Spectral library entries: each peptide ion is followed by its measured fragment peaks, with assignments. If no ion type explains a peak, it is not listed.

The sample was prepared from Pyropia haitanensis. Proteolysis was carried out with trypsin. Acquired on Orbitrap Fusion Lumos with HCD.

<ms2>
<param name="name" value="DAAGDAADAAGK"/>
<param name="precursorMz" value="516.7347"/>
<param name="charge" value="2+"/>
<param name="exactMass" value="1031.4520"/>
<masses>101.071 115.087 129.066 129.102 143.082 147.113 159.077 186.124 187.072 204.135 240.099 244.094 258.110 275.173 287.137 297.121 315.132 329.148 346.210 373.137 430.160 461.238 483.188 501.197 507.730 532.276 544.239 554.224 572.234 603.313 718.339 757.351 775.362 828.388 846.399</masses>
<heights>1 2 5 4 4 3 95 2 100 14 3 18 22 18 3 2 12 6 22 2 8 21 7 10 2 32 2 4 12 41 28 4 91 2 52</heights>
<label>"internal AG-28" "internal AA-28" "internal AG" "y1-18" "internal AA" "y1" "a2" "y2-18" "b2" "y2" "b3-18" "internal AGD" "b3" "y3" "a4" "b4-18" "b4" "internal AADA" "y4" "internal DAAD" "b5" "y5" "b6-18" "b6" "precursor-18^2+" "y6" "a7" "b7-18" "b7" "y7" "y8" "y9-18" "y9" "y10-18" "y10"</label>
</ms2>
Conf.: 99%

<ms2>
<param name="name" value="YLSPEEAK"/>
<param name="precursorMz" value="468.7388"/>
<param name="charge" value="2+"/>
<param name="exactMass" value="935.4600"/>
<masses>129.102 136.075 147.113 218.149 249.160 277.155 287.148 329.182 347.191 356.147 387.203 427.182 476.244 573.289 660.322 773.400</masses>
<heights>8 100 8 14 76 18 7 10 11 12 14 9 9 31 80 14</heights>
<label>"y1-18" "Y immonium" "y1" "y2" "a2" "b2" "y5^2+" "y3-18" "y3" "internal PEE" "y7^2+" "internal PEEA" "y4" "y5" "y6" "y7"</label>
</ms2>
Conf.: 99%